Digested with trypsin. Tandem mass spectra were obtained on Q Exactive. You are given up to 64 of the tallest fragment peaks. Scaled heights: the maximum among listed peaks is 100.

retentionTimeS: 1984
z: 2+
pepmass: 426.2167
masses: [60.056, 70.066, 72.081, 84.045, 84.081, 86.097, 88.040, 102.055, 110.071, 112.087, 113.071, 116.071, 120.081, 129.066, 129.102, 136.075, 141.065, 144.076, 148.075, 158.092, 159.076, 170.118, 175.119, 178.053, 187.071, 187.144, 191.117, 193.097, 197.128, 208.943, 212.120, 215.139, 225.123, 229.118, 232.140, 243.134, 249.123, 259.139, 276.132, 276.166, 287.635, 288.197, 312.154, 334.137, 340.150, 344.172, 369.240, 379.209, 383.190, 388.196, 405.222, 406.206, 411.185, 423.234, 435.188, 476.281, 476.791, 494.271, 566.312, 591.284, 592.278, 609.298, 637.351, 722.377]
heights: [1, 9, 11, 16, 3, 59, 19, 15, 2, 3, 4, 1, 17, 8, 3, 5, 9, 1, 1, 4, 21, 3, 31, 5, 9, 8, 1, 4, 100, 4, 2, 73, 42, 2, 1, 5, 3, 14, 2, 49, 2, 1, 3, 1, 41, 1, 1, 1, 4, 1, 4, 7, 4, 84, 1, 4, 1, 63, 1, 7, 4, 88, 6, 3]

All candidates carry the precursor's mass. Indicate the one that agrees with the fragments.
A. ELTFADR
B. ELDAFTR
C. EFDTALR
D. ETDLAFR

B, i.e. ELDAFTR.

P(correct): 99%
Labelled peaks:
- y1 +R, 175.119
- y2 +T, 276.166
- y3 +F, 423.234
- y4 +A, 494.271
- y5 +D, 609.298
- y6 +L, 722.377
- b2 +EL, 243.134
- y1-NH3, 158.092
- y2-NH3, 259.139
- y3-H2O, 405.222
- y3-NH3, 406.206
- y5-H2O, 591.284
- b2-H2O, 225.123
- b3-H2O, 340.150
- b4-H2O, 411.185
- a1, 102.055
- a2, 215.139
- int DA-CO, 159.076
- int DA, 187.071
- int LD, 229.118
- int FT, 249.123
- int DAF, 334.137
- int DAFT, 435.188
- E-H2O immonium, 84.045
- L/I immonium, 86.097
- D immonium, 88.040
- R-NH3 immonium, 112.087
- F immonium, 120.081